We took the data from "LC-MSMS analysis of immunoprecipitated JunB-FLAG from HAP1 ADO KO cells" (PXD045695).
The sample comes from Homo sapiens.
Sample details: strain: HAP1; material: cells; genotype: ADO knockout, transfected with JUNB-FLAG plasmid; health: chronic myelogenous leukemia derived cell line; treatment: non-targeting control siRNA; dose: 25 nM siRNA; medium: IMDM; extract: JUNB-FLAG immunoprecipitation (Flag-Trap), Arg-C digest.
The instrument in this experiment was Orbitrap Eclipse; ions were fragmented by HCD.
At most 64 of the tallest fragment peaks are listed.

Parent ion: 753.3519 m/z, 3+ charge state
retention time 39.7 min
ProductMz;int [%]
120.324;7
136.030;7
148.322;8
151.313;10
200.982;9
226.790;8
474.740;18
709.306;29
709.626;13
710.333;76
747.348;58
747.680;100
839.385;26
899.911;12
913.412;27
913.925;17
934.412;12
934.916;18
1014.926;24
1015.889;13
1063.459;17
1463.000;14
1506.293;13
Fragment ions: 474.740 [b7++]; 710.333 [b11++]; 747.348 [precursor-H2O+++]; 747.680 [precursor-NH3+++]; 839.385 [y7+]; 913.412 [y15++]
Potential peptides:
1. EFRPFRDEENVGAMNQYR (about even, 60%)
Measured neutral mass: 2257.034 Da